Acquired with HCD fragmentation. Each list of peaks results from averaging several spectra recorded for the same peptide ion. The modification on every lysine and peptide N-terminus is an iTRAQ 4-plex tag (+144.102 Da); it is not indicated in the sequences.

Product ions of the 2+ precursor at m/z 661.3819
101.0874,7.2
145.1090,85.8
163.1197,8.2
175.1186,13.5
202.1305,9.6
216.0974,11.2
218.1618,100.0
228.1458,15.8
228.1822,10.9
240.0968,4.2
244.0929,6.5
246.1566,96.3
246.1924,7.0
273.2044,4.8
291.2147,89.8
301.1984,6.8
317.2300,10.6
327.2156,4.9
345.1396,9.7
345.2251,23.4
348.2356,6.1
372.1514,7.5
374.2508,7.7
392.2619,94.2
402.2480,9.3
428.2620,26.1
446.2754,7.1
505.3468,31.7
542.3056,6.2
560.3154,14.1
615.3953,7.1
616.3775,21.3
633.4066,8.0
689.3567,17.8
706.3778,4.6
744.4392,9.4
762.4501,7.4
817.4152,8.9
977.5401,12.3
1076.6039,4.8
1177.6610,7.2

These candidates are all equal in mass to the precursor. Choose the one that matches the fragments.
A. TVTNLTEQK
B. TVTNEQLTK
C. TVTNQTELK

B

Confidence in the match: confident, 99%
Fragment ions:
218.1618 → a(1)
246.1566 → b(1)
392.2619 → y(2)
291.2147 → y(1)
145.1090 → whole tag
505.3468 → y(3)
428.2620 → b(3)-18
345.2251 → b(2)
616.3775 → y(4)-17
689.3567 → b(5)
560.3154 → b(4)
977.5401 → y(7)
216.0974 → internal TN
317.2300 → a(2)
345.1396 → internal TNE
744.4392 → y(5)-18
817.4152 → b(6)
633.4066 → y(4)
374.2508 → y(2)-18
372.1514 → internal NEQ
762.4501 → y(5)
446.2754 → b(3)
615.3953 → y(4)-18
244.0929 → internal NE
542.3056 → b(4)-18
327.2156 → b(2)-18
1076.6039 → y(8)
273.2044 → y(1)-18